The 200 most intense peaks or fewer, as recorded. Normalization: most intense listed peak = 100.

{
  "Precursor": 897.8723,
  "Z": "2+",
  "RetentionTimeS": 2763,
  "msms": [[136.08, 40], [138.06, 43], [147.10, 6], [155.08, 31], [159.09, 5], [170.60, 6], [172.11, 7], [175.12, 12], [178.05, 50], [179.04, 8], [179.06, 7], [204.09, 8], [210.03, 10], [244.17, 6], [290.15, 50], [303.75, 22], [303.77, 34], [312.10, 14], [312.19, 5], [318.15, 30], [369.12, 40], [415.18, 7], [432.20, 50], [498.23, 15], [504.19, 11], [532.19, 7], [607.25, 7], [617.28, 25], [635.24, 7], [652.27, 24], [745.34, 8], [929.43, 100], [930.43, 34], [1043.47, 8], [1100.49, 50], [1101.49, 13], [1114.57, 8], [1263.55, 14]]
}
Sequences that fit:
#1 C[Pyro-carbamidomethyl]APGYYGNPSQGQPC[Carbamidomethyl]R, 0.70
#2 none of these, 0.30
Observed mass: 1793.730 Da
Explained peaks:
ion	m/z
y1	175.12
y3	432.20
y5	617.28
y6	745.34
y8	929.43
y9	1043.47
y10	1100.49
y11	1263.55
b3	312.10
b4	369.12
b5	532.19
y3-NH3	415.18
a5	504.19
internal PG	155.08
internal PGY	318.15
internal PSQGQ	498.23
internal PGYYGN	652.27
immonium Y	136.08
y8 13C	930.43
y10 13C	1101.49

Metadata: Organism(s): Equus caballus. Recorded for this sample: material: dental pulp of cheek tooth; extract: guanidine hydrochloride extract. Peptides were produced with trypsin as the protease. Instrument for these spectra: Q Exactive HF.